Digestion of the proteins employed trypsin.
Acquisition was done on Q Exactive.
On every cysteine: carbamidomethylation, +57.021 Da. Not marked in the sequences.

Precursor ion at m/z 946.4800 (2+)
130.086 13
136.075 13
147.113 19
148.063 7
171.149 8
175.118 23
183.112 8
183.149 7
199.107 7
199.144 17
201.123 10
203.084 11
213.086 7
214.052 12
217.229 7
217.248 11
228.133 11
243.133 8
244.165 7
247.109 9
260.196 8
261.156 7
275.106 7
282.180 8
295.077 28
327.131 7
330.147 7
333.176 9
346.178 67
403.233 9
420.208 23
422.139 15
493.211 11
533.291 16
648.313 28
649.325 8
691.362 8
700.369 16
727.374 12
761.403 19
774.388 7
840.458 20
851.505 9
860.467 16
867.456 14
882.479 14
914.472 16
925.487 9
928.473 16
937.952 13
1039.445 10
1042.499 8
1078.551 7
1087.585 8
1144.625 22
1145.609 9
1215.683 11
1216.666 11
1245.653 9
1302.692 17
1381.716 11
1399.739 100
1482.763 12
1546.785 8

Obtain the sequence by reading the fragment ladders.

The precursor, m/z 946.4800 with charge state 2+, has neutral mass 1890.945 Da.

Start at 19.018 (water plus a proton) and follow the y series from the C-terminus:
y1 147.113: +128.095 = K
y(n) 333.176: +186.063 = perhaps W, or A + D, or E + G (order unknown)
y(n) 420.208: +87.032 = S
y(n) 533.291: +113.083 = L/I
y(n) 648.313: +115.022 = D
y(n) 761.403: +113.090 = L/I
y(n) 860.467: +99.064 = V
y(n) 1087.585: +227.118 = perhaps L/I + N, or Q + V (order unknown)
y(n) 1144.625: +57.040 = G
y(n) 1302.692: +158.067 = perhaps A + S, or G + T (order unknown)
y(n) 1399.739: +97.047 = P
y(n) 1546.785: +147.046 = M(+15.99)
Beyond the last y ion, up to the whole peptide (MH+): 345.17 = a gap of unknown composition

The b ions, taken from the N-terminus, build up from a proton (1.007):
b2 199.144: +198.137 = perhaps V + V
b3 346.178: +147.034 = M(+15.99)
b4 493.211: +147.033 = M(+15.99)

That gives (198.137 Da)M[Oxidation]M[Oxidation]P(158.067 Da)G(227.118 Da)VLDLS(186.063 Da)K; these steps do not settle the rest. Mass does not tell L from I, so L stands for either.

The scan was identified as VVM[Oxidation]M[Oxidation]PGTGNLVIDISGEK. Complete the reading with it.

- VV: calculated 198.137, observed 198.137
- GT: calculated 158.069, observed 158.067
- NL: calculated 227.127, observed 227.118
- GE: calculated 186.064, observed 186.063
Calculated mass 1890.943 Da; observed 1890.945 Da.

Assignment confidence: high, 99%
Peaks accounted for: 130.086 -> y1-NH3, 147.113 -> y1, 171.149 -> a2, 183.112 -> int. IS-H2O, 199.144 -> b2, 201.123 -> int. IS, 228.133 -> int. NL, 247.109 -> int. VM[Oxidation], 282.180 -> b3-CH4SO, 295.077 -> int. M[Oxidation]M[Oxidation], 333.176 -> y3, 346.178 -> b3, 420.208 -> y4, 493.211 -> b4, 533.291 -> y5, 648.313 -> y6, 691.362 -> y14-H2O 2+, 700.369 -> y14 2+, 761.403 -> y7, 860.467 -> y8, 914.472 -> prec-CH4SO 2+, 937.952 -> prec-NH3 2+, 1087.585 -> y10, 1144.625 -> y11, 1245.653 -> y12, 1302.692 -> y13, 1381.716 -> y14-H2O, 1399.739 -> y14, 1546.785 -> y15